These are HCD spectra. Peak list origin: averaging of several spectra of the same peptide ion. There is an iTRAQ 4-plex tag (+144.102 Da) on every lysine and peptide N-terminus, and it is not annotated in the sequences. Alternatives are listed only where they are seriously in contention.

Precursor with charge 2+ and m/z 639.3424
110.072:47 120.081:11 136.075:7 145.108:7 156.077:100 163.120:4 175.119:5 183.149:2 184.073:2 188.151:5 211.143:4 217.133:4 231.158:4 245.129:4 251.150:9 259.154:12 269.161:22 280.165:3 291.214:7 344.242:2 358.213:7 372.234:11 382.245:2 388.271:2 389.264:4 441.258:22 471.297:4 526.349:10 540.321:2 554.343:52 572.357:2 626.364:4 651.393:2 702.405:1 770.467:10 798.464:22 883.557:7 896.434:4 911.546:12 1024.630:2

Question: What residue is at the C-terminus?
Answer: It is histidine (H).

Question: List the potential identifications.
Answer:
* NLS[Phospho]LPFILH 99%

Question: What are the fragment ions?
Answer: 110.072: immonium H; 120.081: immonium F; 145.108: tag ion; 156.077: y1; 183.149: int(LP-CO); 211.143: int(LP); 217.133: int(PF-CO); 231.158: a1; 245.129: int(PF); 251.150: y2-H2O; 259.154: b1; 269.161: y2; 344.242: a2; 358.213: int(LPF); 372.234: b2; 382.245: y3; 441.258: b3-H3PO4; 471.297: int(LPFI); 554.343: b4-H3PO4; 626.364: y5; 651.393: b5-H3PO4; 798.464: b6-H3PO4; 896.434: b6; 911.546: b7-H3PO4; 1024.630: b8-H3PO4